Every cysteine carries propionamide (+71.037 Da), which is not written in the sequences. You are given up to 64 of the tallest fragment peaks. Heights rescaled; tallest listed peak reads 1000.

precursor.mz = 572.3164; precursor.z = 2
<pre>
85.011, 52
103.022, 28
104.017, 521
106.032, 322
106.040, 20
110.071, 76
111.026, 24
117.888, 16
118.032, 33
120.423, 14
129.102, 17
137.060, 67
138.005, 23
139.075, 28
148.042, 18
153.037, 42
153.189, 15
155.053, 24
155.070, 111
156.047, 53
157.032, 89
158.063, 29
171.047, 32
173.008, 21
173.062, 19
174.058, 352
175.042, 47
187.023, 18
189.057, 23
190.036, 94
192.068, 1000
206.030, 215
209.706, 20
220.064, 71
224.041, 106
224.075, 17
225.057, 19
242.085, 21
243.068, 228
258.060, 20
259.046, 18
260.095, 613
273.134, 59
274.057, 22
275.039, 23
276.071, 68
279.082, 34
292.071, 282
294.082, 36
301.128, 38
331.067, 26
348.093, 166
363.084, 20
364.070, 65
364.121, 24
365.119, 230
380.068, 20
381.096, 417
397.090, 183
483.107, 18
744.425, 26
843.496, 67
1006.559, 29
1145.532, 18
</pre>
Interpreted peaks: none
Assignment: not identified
Neutral mass: 1142.618 Da

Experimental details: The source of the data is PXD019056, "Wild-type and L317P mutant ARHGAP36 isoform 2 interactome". The sample comes from Mus musculus. The study asks which proteins preferentially bind active ARHGAP36 isoform 2, a Gli-activating GAP-like protein. NIH-3T3 fibroblasts were retrovirally transduced with LAP-tagged wild-type or inactive L317P mutant ARHGAP36, and interactors were isolated by tandem affinity purification and compared by spectral counting. Conditions of this sample: strain: NIH-3T3; material: fibroblast cells; treatment: retroviral transduction of ARHGAP36-LAP; time: 24 hours after transduction; medium: DMEM with 10% calf serum; extract: LAP tandem affinity purification (anti-GFP and S-protein beads), on-bead digest. The peptides come from proteins digested with trypsin.